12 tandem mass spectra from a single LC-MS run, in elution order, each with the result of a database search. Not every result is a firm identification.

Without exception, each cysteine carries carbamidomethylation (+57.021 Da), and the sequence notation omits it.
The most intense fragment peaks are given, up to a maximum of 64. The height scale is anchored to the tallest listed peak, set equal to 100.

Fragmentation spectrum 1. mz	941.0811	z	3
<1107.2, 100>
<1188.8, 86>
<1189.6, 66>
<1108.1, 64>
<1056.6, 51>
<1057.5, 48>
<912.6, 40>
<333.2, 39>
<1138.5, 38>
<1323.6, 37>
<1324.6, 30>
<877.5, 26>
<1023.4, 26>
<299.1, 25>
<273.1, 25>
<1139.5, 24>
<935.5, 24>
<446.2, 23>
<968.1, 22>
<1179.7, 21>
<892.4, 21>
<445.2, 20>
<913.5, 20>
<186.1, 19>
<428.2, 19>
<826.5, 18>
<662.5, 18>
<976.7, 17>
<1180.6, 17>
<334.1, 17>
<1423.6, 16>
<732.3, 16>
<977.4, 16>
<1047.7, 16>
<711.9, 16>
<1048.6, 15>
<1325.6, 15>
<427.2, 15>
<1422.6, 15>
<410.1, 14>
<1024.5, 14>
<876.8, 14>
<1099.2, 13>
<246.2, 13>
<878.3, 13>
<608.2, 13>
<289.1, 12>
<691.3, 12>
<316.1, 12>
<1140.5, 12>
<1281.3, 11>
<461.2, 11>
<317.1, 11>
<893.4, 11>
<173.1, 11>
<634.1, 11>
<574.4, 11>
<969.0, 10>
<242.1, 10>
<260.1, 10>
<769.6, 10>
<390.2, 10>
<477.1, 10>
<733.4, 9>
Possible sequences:
1) GDSGQYTCQATNDVGKDMCSAQLSVK with an M+1 precursor (0.99)
Calculated mass: 2819.2160 Da; Backbone bonds with an ion: 20 of 25; Taxon: Homo sapiens; Observed mass: 2820.221 Da (M+1 peak); Residues whose order the peaks leave open: G1-D2, G4-Q5, G15-K16, S20-A21, V25-K26
Peak assignments:
173.1	b_2
246.2	y_2
260.1	b_3
289.1	a_4
299.1	b_4-H2O
316.1	y_3-NH3
333.2	y_3
427.2	b_5-H2O
428.2	b_5-NH3 or y_4-H2O
445.2	b_5
446.2	y_4
574.4	y_5
608.2	b_6
662.5	y_12++
711.9	y_13++
732.3	y_7
733.4	y_7 13C
769.6	y_14++
826.5	y_15++
876.8	y_16++
892.4	y_8
893.4	y_8 13C
912.6	y_17++
976.7	y_18++
1023.4	y_9
1024.5	y_9 13C
1056.6	y_19++
1107.2	y_20++
1138.5	y_10
1139.5	y_10 13C
1188.8	y_21++
1281.3	y_23++
1323.6	y_12
1422.6	y_13
1423.6	y_13 13C

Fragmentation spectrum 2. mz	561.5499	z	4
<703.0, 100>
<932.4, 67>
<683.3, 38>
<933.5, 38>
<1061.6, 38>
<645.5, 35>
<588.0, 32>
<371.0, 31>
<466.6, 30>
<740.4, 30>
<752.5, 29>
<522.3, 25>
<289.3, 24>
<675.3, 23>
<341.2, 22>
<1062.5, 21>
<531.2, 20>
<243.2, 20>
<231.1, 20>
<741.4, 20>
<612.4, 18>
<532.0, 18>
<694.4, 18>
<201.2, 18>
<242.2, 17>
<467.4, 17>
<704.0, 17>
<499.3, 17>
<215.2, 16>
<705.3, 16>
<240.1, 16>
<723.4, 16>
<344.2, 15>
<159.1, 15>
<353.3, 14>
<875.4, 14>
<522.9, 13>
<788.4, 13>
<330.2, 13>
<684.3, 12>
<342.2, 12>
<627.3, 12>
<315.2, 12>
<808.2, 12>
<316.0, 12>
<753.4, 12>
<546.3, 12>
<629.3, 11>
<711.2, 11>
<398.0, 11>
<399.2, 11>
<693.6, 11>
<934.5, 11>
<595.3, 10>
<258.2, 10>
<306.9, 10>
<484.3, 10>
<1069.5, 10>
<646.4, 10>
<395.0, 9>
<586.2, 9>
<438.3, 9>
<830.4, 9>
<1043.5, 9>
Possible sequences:
1) IKLEQQVDDLEGSLEQEK(me)K (0.55)
2) IKLEQQVDDLEGSLEQE(me)KK (0.20)
3) IKLEQQVDDLEGSLE(me)QEKK (0.05)
4) IKLEQQVDDLEGSLEQEKK(me) (0.05)
The doubt is over which residue is modified.
Observed mass: 2242.170 Da
Peak assignments, taking the likeliest candidate:
242.2	b_2
289.3	y_2
306.9	b_5++
371.0	b_6++
438.3	y_7++
466.6	y_8++
484.3	b_4
531.2	y_9++
546.3	y_4
588.0	y_10++
595.3	b_5-NH3
612.4	b_5
645.5	y_11++
675.3	y_5
703.0	y_12++
723.4	b_6-NH3
740.4	b_6
752.5	y_13++
788.4	y_6
875.4	y_7
932.4	y_8
933.5	y_8 13C
1061.6	y_9
1062.5	y_9 13C
1069.5	b_9

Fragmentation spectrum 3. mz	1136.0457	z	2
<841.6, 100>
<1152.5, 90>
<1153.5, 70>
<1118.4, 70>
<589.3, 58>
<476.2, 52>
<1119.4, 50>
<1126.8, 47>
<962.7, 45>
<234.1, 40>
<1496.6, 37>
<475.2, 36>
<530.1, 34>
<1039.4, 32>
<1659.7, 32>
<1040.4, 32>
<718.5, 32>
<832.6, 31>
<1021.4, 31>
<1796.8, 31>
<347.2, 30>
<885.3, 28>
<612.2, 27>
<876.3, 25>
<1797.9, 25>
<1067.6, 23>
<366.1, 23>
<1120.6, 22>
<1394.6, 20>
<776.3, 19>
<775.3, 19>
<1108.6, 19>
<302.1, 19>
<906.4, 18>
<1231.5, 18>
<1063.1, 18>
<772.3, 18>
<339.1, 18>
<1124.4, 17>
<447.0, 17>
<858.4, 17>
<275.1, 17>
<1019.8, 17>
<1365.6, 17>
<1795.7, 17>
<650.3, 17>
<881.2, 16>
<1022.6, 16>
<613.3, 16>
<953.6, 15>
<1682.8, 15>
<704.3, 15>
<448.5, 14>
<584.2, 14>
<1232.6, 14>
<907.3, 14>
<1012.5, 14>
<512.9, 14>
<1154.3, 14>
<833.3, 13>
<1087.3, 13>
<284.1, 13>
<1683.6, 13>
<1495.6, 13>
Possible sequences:
1) HSLHHYTYLPDAMDLELSK with an M+1 precursor (0.99)
Calculated mass: 2269.0838 Da; Backbone bonds with an ion: 14 of 18; Taxon: Homo sapiens; Observed mass: 2270.077 Da (M+1 peak); Residues whose order the peaks leave open: H1-H4, S18-K19
Peak assignments:
234.1	y_2
347.2	y_3
475.2	b_4
476.2	y_4
584.2	a_5
589.3	y_5
612.2	b_5
704.3	y_6
718.5	b_12++
775.3	b_6
841.6	b_14++
858.4	b_7-H2O
876.3	b_7
906.4	y_8
1021.4	y_9
1022.6	y_9 13C
1039.4	b_8
1118.4	y_10
1119.4	y_10 13C
1126.8	precursor-H2O++
1152.5	b_9
1153.5	b_9 13C
1231.5	y_11 or b_10-H2O
1394.6	y_12
1495.6	y_13
1795.7	y_15

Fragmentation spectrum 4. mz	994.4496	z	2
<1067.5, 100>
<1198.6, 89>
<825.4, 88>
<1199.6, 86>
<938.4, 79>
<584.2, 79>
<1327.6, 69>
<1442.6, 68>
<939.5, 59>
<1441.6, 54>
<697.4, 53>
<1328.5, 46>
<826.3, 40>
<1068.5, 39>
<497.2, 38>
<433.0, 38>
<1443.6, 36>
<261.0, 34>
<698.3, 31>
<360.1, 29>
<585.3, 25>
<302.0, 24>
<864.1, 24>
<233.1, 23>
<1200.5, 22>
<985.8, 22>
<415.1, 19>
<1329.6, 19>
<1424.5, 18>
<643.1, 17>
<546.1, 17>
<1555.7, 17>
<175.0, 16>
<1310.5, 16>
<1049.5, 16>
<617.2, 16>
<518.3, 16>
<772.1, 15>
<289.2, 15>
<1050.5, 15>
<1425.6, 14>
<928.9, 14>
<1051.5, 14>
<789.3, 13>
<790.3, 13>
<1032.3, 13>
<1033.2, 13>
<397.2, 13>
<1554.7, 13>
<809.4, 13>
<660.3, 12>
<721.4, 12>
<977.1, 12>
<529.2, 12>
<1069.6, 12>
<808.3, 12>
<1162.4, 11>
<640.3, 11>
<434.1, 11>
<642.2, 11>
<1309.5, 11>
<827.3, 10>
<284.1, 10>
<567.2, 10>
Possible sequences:
1) MEGDLNEMEIQ(deam)LSHANR (0.55)
2) MEGDLNEMEIQLSHANR with an M+1 precursor (0.35)
3) MEGDLN(deam)EMEIQLSHANR (0.05)
Observed mass: 1986.885 Da
Peak assignments, taking the likeliest candidate:
175.0	y_1
233.1	a_2
261.0	b_2
289.2	y_2
360.1	y_3
415.1	b_4-H2O
433.0	b_4
434.1	b_4 13C
497.2	y_4
546.1	b_5
567.2	y_5-NH3
584.2	y_5
585.3	y_5 13C
642.2	b_6-H2O
643.1	b_6-NH3
660.3	b_6
697.4	y_6
698.3	y_6 13C
772.1	b_7-NH3
789.3	b_7
808.3	y_7-H2O
809.4	y_7-NH3
928.9	y_16++
1032.3	b_9-NH3
1068.5	y_9
1069.6	y_9 13C
1162.4	b_10
1310.5	y_11-H2O
1328.5	y_11
1329.6	y_11 13C
1424.5	y_12-H2O
1442.6	y_12
1443.6	y_12 13C
1555.7	y_13

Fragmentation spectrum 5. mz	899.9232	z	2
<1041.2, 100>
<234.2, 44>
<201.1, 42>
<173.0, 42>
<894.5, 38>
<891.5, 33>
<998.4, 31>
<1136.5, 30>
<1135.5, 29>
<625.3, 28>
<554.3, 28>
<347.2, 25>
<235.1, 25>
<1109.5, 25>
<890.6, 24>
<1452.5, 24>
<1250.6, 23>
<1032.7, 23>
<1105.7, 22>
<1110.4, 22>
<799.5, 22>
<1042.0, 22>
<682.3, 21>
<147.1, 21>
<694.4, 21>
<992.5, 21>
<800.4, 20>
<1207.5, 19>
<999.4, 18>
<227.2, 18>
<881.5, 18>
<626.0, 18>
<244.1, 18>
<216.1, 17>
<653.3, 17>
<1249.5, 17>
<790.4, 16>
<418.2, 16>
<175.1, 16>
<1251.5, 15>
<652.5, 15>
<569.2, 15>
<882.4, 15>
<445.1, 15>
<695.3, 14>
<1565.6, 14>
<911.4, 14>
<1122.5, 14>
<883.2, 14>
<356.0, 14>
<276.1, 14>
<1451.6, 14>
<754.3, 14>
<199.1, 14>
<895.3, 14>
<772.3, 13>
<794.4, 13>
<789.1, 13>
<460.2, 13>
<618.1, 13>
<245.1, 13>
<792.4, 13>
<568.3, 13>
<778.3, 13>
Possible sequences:
1) SIEDFAHSSFQMALSK with an M+1 precursor (0.75)
2) SIEDFAHSSFQ(deam)MALSK (0.10)
3) something unlisted (0.15)
The extra dalton could be deamidation or an isotope peak.
Taxon: Homo sapiens; Observed mass: 1797.832 Da (M+1 peak)
Peak assignments, taking the likeliest candidate:
147.1	y_1
173.0	a_2
201.1	b_2
216.1	y_2-H2O
234.2	y_2
347.2	y_3
418.2	y_4
445.1	b_4
568.3	y_10++
625.3	b_11++
772.3	a_7
799.5	y_14++
800.4	b_7
890.6	precursor-H2O++
911.4	y_8
998.4	y_9
999.4	y_9 13C
1135.5	y_10
1249.5	b_11
1451.6	b_13

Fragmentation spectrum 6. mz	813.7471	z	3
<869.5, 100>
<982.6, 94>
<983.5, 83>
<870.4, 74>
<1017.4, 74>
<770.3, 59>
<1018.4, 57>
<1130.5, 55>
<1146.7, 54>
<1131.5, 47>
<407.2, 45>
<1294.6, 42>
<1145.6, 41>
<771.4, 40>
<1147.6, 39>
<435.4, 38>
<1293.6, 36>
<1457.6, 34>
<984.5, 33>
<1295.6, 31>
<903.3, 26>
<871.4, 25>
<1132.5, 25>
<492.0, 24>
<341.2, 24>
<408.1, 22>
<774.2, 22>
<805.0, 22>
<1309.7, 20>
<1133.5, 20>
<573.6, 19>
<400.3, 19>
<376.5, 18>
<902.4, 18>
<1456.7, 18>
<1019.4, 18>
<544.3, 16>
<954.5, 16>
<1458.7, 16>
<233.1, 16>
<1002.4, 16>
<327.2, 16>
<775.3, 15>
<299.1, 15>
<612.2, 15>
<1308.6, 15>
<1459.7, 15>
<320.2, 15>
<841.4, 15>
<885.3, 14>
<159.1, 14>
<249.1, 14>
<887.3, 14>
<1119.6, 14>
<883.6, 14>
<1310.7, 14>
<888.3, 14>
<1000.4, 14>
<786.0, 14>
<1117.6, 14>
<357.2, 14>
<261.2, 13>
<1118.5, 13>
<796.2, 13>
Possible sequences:
1) RVQEVSAVLYYLDQTEHPYK with an M+1 precursor (0.80)
2) RVQEVSAVLYYLDQ(deam)TEHPYK (0.05)
The extra dalton could be deamidation or an isotope peak.
Taxon: Homo sapiens; Observed mass: 2438.219 Da (M+1 peak)
Peak assignments, taking the likeliest candidate:
407.2	y_3
435.4	b_8++
492.0	b_9++
544.3	y_4
573.6	b_10++
612.2	b_5
770.3	b_7
774.2	y_6
869.5	b_8
883.6	b_15++
885.3	y_7-NH3
902.4	y_7
954.5	y_16-H2O++ or a_9
982.6	b_9
1000.4	y_8-NH3
1017.4	y_8
1018.4	y_8 13C
1130.5	y_9
1131.5	y_9 13C
1145.6	b_10
1146.7	b_19++
1293.6	y_10
1308.6	b_11
1456.7	y_11

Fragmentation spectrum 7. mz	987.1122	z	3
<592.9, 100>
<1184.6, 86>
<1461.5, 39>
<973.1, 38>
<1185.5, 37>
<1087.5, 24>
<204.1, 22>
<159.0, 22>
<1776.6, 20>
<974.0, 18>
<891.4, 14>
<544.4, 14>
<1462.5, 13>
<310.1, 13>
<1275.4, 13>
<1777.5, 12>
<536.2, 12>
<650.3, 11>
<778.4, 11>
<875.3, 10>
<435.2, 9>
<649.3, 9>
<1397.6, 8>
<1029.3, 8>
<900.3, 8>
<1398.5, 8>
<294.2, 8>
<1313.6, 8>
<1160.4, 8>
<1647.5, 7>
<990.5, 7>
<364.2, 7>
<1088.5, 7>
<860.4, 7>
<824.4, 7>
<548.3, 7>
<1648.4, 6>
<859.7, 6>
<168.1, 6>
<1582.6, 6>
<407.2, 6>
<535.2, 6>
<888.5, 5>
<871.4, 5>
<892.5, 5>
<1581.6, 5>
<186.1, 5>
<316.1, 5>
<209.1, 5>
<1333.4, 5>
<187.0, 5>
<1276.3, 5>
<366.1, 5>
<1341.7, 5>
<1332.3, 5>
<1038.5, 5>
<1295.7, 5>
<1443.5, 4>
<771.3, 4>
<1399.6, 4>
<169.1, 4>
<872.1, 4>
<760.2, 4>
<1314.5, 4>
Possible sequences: none found
Observed mass: 2958.315 Da

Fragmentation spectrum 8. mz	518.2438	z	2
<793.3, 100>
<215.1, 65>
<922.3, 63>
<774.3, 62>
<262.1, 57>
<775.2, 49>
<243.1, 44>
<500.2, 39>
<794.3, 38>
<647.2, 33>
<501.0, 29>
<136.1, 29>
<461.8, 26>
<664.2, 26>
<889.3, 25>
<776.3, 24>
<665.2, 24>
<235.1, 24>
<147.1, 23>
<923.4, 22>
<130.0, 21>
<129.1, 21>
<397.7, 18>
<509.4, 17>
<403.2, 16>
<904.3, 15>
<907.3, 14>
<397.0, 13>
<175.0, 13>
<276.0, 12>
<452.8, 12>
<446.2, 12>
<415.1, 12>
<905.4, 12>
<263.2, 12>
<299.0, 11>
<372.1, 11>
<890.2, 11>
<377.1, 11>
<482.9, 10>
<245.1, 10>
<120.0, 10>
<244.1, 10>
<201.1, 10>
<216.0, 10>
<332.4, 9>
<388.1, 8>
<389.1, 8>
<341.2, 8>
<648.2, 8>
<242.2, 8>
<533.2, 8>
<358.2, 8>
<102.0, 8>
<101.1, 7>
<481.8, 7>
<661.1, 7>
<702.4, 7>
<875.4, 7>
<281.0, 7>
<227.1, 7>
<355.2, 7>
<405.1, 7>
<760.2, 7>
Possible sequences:
1) LEEMRDDK (0.99)
Calculated mass: 1034.4703 Da; Backbone bonds with an ion: 7 of 7; Taxon: Homo sapiens; Observed mass: 1034.473 Da; Residues whose order the peaks leave open: none
Peak assignments:
129.1	y_1-H2O
130.0	y_1-NH3
147.1	y_1
215.1	a_2
243.1	b_2
245.1	y_2-NH3
262.1	y_2
355.2	b_3-NH3
372.1	b_3
377.1	y_3
461.8	y_7++
509.4	precursor-H2O++
533.2	y_4
647.2	y_5-NH3
648.2	y_5-NH3 13C
664.2	y_5
774.3	b_6
793.3	y_6
794.3	y_6 13C
889.3	b_7
890.2	b_7 13C
904.3	y_7-H2O
922.3	y_7
923.4	y_7 13C

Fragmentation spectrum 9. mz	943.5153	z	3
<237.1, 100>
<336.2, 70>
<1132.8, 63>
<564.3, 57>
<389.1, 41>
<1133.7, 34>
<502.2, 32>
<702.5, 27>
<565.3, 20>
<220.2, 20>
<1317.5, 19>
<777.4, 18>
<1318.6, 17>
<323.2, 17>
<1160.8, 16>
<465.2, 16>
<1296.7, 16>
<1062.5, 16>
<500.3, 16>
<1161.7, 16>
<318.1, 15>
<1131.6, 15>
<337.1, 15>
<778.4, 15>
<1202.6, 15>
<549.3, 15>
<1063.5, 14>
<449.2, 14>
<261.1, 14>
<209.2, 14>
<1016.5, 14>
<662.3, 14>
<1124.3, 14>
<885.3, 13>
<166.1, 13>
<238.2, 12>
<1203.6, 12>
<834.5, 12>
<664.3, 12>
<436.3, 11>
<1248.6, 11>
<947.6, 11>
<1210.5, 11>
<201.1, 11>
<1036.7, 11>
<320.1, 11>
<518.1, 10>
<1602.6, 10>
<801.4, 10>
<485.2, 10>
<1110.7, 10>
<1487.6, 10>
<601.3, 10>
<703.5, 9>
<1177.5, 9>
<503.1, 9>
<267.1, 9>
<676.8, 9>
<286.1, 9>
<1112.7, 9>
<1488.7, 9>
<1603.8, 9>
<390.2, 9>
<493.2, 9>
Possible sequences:
1) VHVIDPPKIILDGLDADNTVTVIAGNK with an M+1 precursor (0.30)
2) something unlisted (0.70)
Observed mass: 2827.524 Da (M+1 peak)
Peak assignments:
209.2	a_2
237.1	b_2
261.1	y_2
318.1	y_3
336.2	b_3
389.1	y_4
390.2	y_4 13C
449.2	b_4
500.3	b_9++
502.2	y_5
503.1	y_5 13C
564.3	b_5
565.3	b_5 13C
601.3	y_6
702.5	y_7
703.5	y_7 13C
801.4	y_8
1016.5	y_10
1112.7	b_10
1131.6	y_11
1132.8	y_22++
1202.6	y_12
1203.6	y_12 13C
1296.7	y_25++
1317.5	y_13
1318.6	y_13 13C
1487.6	y_15
1488.7	y_15 13C
1602.6	y_16
1603.8	y_16 13C

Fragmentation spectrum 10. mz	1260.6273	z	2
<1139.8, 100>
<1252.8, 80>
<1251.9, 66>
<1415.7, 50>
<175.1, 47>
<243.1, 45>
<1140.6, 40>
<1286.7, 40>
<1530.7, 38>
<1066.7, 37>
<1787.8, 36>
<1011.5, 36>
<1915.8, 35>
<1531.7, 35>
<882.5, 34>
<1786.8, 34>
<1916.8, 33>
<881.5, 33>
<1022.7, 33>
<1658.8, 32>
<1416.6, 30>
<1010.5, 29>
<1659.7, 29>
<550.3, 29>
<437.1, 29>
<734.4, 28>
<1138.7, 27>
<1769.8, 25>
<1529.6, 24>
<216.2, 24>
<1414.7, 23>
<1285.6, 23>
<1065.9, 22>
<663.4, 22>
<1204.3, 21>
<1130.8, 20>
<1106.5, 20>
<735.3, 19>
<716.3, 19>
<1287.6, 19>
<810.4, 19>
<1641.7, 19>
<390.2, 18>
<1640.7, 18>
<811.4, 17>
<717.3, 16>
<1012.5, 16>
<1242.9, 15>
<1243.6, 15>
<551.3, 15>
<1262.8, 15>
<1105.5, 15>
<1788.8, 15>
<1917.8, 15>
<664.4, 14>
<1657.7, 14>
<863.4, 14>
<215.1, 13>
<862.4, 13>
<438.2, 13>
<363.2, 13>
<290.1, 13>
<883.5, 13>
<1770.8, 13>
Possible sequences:
1) IEFSKEQQ(deam)DEFKEAFLLFDR (0.45)
2) IEFSKEQ(deam)QDEFKEAFLLFDR (0.25)
3) IEFSKEQQDEFKEAFLLFDR with an M+1 precursor (0.05)
4) something unlisted (0.25)
Observed mass: 2519.240 Da
Peak assignments, taking the likeliest candidate:
175.1	y_1
215.1	a_2
243.1	b_2
290.1	y_2
390.2	b_3
437.1	y_3
550.3	y_4
663.4	y_5
716.3	b_6-H2O
734.4	b_6
810.4	y_6
862.4	b_7
863.4	y_7-H2O
881.5	y_7
1010.5	y_8
1022.7	y_16++
1065.9	y_17++
1106.5	b_9
1138.7	y_9
1139.8	y_18++
1204.3	y_19++
1251.9	precursor-H2O++
1285.6	y_10
1414.7	y_11
1529.6	y_12
1640.7	y_13-H2O
1658.8	y_13
1659.7	y_13 13C
1769.8	y_14-NH3
1770.8	y_14-NH3 13C
1786.8	y_14
1787.8	y_14 13C
1915.8	y_15
1916.8	y_15 13C

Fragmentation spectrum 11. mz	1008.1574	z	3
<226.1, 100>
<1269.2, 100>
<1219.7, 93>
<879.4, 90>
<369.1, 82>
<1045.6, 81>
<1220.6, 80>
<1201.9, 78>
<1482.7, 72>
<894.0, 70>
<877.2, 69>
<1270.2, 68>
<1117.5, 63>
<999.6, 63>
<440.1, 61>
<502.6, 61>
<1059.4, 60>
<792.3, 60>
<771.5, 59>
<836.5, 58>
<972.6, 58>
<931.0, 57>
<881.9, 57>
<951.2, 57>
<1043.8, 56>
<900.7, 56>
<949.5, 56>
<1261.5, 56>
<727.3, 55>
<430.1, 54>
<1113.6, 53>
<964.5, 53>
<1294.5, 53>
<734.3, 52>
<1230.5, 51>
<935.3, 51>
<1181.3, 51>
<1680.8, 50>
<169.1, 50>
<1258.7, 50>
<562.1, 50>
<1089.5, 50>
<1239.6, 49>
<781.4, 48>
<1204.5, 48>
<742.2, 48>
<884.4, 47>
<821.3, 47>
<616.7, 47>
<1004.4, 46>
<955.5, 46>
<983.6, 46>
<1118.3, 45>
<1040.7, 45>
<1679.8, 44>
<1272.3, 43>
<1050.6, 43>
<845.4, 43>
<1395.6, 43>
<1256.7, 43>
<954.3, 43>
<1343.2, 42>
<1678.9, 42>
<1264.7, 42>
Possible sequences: no reliable match
Observed mass: 3021.450 Da

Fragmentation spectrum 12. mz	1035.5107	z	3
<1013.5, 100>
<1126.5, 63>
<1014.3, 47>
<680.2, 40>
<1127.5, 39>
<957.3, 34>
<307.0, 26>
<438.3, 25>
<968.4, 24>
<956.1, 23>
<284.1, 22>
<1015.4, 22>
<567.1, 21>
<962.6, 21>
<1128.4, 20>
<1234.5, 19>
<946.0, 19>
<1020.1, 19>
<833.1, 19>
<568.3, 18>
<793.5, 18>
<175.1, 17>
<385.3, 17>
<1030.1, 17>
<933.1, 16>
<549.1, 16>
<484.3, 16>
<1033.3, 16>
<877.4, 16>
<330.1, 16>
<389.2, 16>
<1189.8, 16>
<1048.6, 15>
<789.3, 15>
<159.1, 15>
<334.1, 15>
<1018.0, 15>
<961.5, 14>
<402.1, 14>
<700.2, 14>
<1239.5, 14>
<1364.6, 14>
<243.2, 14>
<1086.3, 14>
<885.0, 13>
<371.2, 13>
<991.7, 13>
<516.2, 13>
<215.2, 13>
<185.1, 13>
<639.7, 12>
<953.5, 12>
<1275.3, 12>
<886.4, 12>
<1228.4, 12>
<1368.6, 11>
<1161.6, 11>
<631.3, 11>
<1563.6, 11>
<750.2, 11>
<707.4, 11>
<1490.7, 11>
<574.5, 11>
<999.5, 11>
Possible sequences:
1) TTVSLEWSKPVFDGGMEIIGYIIEMCK with an M+1 precursor (0.99)
Calculated mass: 3102.5116 Da; Backbone bonds with an ion: 12 of 26; Taxon: Homo sapiens; Observed mass: 3103.510 Da (M+1 peak); Residues whose order the peaks leave open: T1-S4, L5-E6, W7-D13, G14-M16, G20-Y21, C26-K27
Peak assignments:
159.1	imm W
175.1	a_2
185.1	b_2-H2O
284.1	b_3-H2O or y_4++
307.0	y_2
371.2	b_4-H2O
389.2	b_4
438.3	y_3
484.3	b_5-H2O
549.1	y_4-H2O
567.1	y_4
631.3	b_6
680.2	y_5
793.5	y_6
886.4	b_8-H2O
933.1	b_17++
1013.5	y_8
1014.3	y_8 13C
1126.5	y_9
1127.5	y_9 13C
1239.5	y_10
1368.6	y_11
1490.7	b_13

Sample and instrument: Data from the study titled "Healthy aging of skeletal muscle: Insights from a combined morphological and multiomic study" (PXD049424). The sample analysed here came from Homo sapiens. Sample details: material: skeletal muscle biopsy; clinical group: healthy (no neuromuscular disorder); extract: whole tissue protein lysate, tryptic digest. The digesting enzyme was trypsin. Setup: Orbitrap Fusion Lumos, HCD. Fragments were measured at unit resolution, so match them within 0.5 m/z.